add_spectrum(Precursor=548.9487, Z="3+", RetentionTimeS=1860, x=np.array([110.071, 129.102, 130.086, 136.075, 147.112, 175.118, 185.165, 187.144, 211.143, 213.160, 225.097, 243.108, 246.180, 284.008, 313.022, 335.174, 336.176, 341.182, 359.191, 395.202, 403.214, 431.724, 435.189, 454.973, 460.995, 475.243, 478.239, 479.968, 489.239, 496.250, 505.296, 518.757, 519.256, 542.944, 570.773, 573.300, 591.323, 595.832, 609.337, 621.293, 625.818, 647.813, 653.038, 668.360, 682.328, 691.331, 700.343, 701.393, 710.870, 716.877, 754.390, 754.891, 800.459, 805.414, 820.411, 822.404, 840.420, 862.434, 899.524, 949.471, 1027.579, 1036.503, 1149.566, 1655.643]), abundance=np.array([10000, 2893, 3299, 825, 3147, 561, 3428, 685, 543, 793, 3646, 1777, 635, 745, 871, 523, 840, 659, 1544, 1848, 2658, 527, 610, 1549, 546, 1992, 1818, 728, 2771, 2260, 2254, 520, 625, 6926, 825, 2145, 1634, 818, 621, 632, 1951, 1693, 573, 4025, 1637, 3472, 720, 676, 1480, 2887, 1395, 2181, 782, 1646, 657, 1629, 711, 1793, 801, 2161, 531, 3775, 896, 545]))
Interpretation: HSGITISSGHYTASVK [very strong, 99%]
Mass error: -1.5 ppm
Precursor neutral mass: 1643.824 Da
What each peak is: 147.112 is y_1, 246.180 is y_2, 505.296 is y_5, 668.360 is y_6, 805.414 is y_7, 403.214 is y_7 2+, 862.434 is y_8, 431.724 is y_8 2+, 949.471 is y_9, 475.243 is y_9 2+, 1036.503 is y_10, 518.757 is y_10 2+, 625.818 is y_12 2+, 710.870 is y_14 2+, 754.390 is y_15 2+, 225.097 is b_2, 395.202 is b_4, 496.250 is b_5, 609.337 is b_6, 840.420 is b_9, 489.239 is b_10 2+, 570.773 is b_11 2+, 621.293 is b_12 2+, 700.343 is b_14 2+, 129.102 is y_1-H2O, 130.086 is y_1-NH3, 478.239 is b_5-H2O, 591.323 is b_6-H2O, 822.404 is b_9-H2O, 647.813 is b_13-H2O 2+, 691.331 is b_14-H2O 2+, 542.944 is precursor-H2O 3+, 359.191 is int. SGIT, 110.071 is imm H, 136.075 is imm Y, 519.256 is y_10 2+ isotope, 754.891 is y_15 2+ isotope

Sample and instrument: The sample was obtained from Homo sapiens. Frag. method: HCD.